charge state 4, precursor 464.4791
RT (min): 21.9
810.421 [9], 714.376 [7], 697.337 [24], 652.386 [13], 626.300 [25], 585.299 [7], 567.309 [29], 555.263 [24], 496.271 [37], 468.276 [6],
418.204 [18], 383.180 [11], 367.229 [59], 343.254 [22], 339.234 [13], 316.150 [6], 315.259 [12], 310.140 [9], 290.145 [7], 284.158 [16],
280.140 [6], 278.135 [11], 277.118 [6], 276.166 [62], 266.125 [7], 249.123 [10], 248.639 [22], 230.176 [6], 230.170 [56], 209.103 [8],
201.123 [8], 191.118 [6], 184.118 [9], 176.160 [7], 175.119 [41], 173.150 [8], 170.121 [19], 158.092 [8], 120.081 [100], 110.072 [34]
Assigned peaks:
110.07 imm H
120.08 imm F
158.09 y1-NH3
175.12 y1
184.12 b1 2+
209.10 int(AH)
230.17 tag ion
248.64 b2 2+
249.12 int(FE-CO)
266.13 int(HQ)
277.12 int(FE)
278.14 y4 2+
280.14 int(AAH)
284.16 b3 2+
290.15 y2
316.15 int(SDL)
339.23 a1
367.23 b1
418.20 y3
468.28 a2
496.27 b2
555.26 y4
567.31 b3
626.30 y5
697.34 y6
714.38 b4
810.42 y7
Best hit: (tmt)-HEAFESDLAAHQDR
P(correct): 99%
Modifications: a TMT 6/10/11-plex tag on the N-terminus
Precursor error: +0.7 ppm
Share of listed intensity explained: 76%
Bond coverage: 11 of 13
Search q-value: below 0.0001
Order taken from the database: E5-D7

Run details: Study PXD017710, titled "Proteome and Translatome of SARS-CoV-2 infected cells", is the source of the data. Sample from Homo sapiens. Sample details: run type: fraction series; material: cells; fraction: 3. Proteolysis was carried out with trypsin. Tandem mass spectra were obtained on Q Exactive HF by means of HCD fragmentation.